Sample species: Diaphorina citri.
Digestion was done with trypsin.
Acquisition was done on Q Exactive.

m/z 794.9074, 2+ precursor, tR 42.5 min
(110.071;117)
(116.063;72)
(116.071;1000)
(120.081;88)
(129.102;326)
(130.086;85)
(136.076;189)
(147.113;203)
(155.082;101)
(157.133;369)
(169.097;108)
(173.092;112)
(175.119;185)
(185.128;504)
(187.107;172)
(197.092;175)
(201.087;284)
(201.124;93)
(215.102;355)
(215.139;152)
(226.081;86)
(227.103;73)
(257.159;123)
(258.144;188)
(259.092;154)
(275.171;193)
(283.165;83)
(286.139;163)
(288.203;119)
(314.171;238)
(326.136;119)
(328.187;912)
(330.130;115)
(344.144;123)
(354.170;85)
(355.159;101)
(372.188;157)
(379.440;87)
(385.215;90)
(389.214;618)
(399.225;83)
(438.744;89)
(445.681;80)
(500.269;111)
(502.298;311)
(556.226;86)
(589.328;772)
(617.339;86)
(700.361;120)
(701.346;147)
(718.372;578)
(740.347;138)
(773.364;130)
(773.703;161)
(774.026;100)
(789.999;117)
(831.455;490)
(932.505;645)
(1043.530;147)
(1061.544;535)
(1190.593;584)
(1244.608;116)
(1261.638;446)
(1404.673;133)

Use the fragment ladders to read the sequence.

The 2+ precursor at m/z 794.9074 corresponds to a neutral mass of 1587.800 Da.

The y series is read from the C-terminus and starts from water plus a proton (19.018):
y1 147.113: +128.095 = K
y2 275.171: +128.058 = Q
y3 389.214: +114.043 = N
y4 502.298: +113.084 = L/I
y5 589.328: +87.030 = S
y6 718.372: +129.044 = E
y7 831.455: +113.083 = L/I
y8 932.505: +101.050 = T
y9 1061.544: +129.039 = E
y10 1190.593: +129.049 = E
y11 1261.638: +71.045 = A
Intact peptide (MH+) less the final y ion: 327.17 = an unread stretch

From the N-terminus, the b series, with one proton (1.007) as its origin:
b2 185.128: +184.121 = a gap that could be A + L/I
b3 328.187: +143.059 = E(+14.02)
b4 399.225: +71.038 = A

What the steps support is {184.121}E[Methyl]AEETLESLNQK; they leave the rest open. Mass does not tell L from I, so L stands for either.

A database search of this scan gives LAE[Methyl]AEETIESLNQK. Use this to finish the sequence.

- LA: calculated 184.121, observed 184.121
Its calculated mass is 1587.799 Da, and the precursor gives 1587.800.

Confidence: 90%
Interpreted peaks: y1 (147.11), y2 (275.17), y3 (389.21), y4 (502.30), y5 (589.33), y6 (718.37), y7 (831.46), y8 (932.51), y9 (1061.54), y10 (1190.59), y11 (1261.64), y12 (1404.67), b2 (185.13), b3 (328.19), b4 (399.23), y1-H2O (129.10), y1-NH3 (130.09), y2-H2O (257.16), y2-NH3 (258.14), y3-NH3 (372.19), y6-H2O (700.36), y6-NH3 (701.35), y9-H2O (1043.53), y11-NH3 (1244.61), b7-H2O (740.35), a2 (157.13), AE-CO internal (173.09), AE[Methyl]-CO internal (187.11), AE[Methyl]-H2O internal (197.09), AE internal (201.09), SL internal (201.12), AE[Methyl] internal (215.10), TI internal (215.14), EE internal (259.09), AE[Methyl]A internal (286.14), E[Methyl]AE-H2O internal (326.14), AEE internal (330.13), E[Methyl]AE internal (344.14)